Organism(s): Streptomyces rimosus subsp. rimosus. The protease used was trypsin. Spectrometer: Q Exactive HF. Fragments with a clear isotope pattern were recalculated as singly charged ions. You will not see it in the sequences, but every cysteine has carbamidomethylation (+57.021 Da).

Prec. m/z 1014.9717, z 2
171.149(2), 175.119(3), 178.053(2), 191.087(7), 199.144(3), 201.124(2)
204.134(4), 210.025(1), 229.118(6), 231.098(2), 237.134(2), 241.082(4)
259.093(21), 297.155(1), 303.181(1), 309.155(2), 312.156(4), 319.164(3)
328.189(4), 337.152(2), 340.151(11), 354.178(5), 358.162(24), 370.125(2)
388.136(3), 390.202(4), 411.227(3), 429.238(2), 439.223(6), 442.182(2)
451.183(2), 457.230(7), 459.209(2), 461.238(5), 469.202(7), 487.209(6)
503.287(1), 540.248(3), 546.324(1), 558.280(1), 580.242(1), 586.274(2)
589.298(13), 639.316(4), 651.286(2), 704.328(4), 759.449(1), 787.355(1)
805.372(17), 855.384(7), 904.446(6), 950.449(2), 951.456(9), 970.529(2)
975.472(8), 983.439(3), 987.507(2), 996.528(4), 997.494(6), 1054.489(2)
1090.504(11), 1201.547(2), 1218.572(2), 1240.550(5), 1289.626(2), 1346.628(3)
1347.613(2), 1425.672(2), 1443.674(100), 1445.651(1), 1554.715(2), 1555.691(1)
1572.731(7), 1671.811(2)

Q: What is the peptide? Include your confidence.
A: EEVVEPGAQDAVTDGAAADGK [0.99]

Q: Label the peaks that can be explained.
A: 204.134 y2; 319.164 y3; 390.202 y4; 461.238 y5; 589.298 y7; 704.328 y8; 805.372 y9; 904.446 y10; 975.472 y11; 1090.504 y12; 1218.572 y13; 1289.626 y14; 1346.628 y15; 1443.674 y16; 1572.731 y17; 1671.811 y18; 950.449 y20²⁺; 259.093 b2; 358.162 b3; 457.230 b4; 586.274 b5; 1054.489 b10; 787.355 y9-H2O; 1201.547 y13-NH3; 1425.672 y16-H2O; 1554.715 y17-H2O; 1555.691 y17-NH3; 241.082 b2-H2O; 340.151 b3-H2O; 439.223 b4-H2O; 231.098 a2; 429.238 a4; 558.280 a5; 171.149 internal VV-CO; 199.144 internal VV; 201.124 internal VT; 229.118 internal EV; 328.189 internal EVV; 354.178 internal PGAQ; 540.248 internal PGAQDA